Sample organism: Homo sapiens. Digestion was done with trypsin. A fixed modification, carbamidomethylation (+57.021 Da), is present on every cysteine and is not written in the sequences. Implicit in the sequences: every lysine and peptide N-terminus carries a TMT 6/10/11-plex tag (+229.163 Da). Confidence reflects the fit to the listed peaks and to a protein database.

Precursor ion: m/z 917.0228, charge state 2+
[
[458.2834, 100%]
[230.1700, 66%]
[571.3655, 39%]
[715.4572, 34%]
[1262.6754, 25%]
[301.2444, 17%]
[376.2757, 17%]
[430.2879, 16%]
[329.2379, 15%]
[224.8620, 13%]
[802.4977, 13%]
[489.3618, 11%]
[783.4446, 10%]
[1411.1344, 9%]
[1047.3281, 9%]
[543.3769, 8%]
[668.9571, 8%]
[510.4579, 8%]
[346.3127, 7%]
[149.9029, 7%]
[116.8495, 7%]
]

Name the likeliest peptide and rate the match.
VELPDTFSPELK
Reliability: secure

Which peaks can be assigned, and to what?
376.28 y1
489.36 y2
715.46 y4
802.50 y5
1262.68 y9
329.24 b1
458.28 b2
571.37 b3
783.44 b5
301.24 a1
430.29 a2
543.38 a3
230.17 whole tag

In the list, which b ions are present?
b1, b2, b3 and b5.

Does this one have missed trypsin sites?
Count: 0.

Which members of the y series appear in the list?
y1, y2, y4, y5 and y9.

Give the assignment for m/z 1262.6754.
The peak at m/z 1262.6754 belongs to y9, i.e. the last 9 residues (PDTFSPELK), charge 1+.